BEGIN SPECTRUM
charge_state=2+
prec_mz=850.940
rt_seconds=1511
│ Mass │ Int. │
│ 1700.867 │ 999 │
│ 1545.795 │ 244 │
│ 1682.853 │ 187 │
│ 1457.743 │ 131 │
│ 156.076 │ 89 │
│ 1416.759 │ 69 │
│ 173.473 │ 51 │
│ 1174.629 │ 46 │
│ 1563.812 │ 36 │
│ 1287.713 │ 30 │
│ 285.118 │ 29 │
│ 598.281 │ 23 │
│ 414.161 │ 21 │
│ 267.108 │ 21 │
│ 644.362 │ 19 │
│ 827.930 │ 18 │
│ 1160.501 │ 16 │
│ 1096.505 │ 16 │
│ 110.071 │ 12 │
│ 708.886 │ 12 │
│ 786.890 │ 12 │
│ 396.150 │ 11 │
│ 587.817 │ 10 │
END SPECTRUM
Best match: KDGKGARYNLAIEEH - high, 99%
Modified residues: none; Formula: C73H117N23O24; Calculated monoisotopic mass: 1699.8642 Da; Source protein: Cathepsin Z (CTSZ, Q9UBR2); Position in protein: 281-295; Measured neutral mass: 1699.865 Da; Order not fixed by the main ion series: G3-L10
What each peak is:
156.076,y1
285.118,y2
414.161,y3
598.281,y5
1457.743,y13
786.890,y14^2
1174.629,b11
587.817,b11^2
1287.713,b12
644.362,b12^2
1416.759,b13
708.886,b13^2
1545.795,b14
267.108,y2-H2O
396.150,y3-H2O
1700.867,precursor
110.071,immonium H

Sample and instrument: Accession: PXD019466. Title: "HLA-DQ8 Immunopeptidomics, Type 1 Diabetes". The biological material was derived from Homo sapiens. Peptides presented by HLA-DQ8 were immunopurified from one EBV-transformed B lymphoblastoid cell line to identify linear, spliced and modified peptides. The design is a single sample split into HPLC fractions, with no comparison between conditions. Recorded for this sample: material: B lymphoblastoid cells (EBV-transformed), HLA-DQ8 immunopurified peptides; extract: anti-HLA-DQ immunoaffinity, acid elution. Digestion: none; peptides measured without protease treatment. Measurements were performed with Orbitrap Fusion as the instrument.